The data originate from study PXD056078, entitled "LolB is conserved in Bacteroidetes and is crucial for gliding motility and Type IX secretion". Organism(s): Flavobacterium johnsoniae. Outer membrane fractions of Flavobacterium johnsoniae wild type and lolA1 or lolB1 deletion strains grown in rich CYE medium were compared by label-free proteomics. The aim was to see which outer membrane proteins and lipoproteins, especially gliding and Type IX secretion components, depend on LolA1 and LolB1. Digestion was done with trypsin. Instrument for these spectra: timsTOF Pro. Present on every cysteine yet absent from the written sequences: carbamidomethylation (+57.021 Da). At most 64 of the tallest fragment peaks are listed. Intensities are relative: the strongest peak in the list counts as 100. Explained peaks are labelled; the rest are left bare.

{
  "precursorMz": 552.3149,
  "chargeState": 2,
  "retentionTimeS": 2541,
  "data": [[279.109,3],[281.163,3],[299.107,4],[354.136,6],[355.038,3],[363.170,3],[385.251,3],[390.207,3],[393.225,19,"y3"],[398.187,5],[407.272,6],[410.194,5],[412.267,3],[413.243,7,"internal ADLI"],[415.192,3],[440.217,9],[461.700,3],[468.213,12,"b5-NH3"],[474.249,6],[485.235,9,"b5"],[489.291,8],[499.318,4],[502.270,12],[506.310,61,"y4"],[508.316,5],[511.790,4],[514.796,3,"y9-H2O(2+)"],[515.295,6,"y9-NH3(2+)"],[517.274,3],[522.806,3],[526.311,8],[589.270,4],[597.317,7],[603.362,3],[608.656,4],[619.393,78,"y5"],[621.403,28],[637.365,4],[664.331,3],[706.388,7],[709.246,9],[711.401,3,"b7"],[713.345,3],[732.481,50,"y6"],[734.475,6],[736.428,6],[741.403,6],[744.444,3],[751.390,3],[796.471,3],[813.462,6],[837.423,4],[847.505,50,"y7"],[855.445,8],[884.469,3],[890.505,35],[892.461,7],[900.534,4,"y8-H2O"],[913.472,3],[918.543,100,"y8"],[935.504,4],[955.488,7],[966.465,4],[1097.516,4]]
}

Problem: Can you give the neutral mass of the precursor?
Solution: Subtract 1.00728 from the m/z and multiply the result by 2: 1102.615 Da.

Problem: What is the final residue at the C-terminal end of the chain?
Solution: Residue: arginine (R).

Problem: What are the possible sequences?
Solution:
1. GQADLILFAR 0.99

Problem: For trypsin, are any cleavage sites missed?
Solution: No missed cleavages.

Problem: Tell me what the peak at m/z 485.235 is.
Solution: The identity of the m/z 485.235 peak is b5: the first 5 residues (GQADL), charge 1+.

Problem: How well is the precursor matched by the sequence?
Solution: The theoretical value, m/z 552.3140, yields a relative error of +1.6 ppm.